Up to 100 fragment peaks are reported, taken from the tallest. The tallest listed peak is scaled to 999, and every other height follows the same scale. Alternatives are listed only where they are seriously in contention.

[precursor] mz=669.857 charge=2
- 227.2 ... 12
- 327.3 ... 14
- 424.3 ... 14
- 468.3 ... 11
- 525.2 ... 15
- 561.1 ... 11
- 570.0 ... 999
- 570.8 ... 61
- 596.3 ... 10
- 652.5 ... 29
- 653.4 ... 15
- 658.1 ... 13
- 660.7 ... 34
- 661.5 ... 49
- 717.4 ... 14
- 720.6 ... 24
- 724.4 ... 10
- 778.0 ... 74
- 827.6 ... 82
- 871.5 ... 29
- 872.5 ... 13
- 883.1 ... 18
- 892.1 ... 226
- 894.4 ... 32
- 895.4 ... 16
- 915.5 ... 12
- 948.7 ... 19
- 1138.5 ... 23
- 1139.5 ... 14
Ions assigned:
m/z 468.3: b5
m/z 525.2: y4
m/z 570.0: y10 2+
m/z 596.3: y5
m/z 660.7: precursor-H2O 2+
m/z 871.5: y7
m/z 872.5: y7 isotope
m/z 915.5: b9
m/z 1138.5: y10
m/z 1139.5: y10 isotope
Peptide: SLPGLFQATNYK 99%
Mods: none
Chemical formula: C62H95N15O18
Calculated mass: 1337.6980 Da

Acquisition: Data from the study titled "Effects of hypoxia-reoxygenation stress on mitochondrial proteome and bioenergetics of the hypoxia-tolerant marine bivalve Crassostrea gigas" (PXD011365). The sample was taken from Magallana gigas. Conditions of this sample: material: gill mitochondria; extract: phosphoprotein-enriched mitochondrial proteins. Protease: trypsin. Frag. method: CID. Low-resolution MS/MS; allow 0.5 m/z on fragment masses.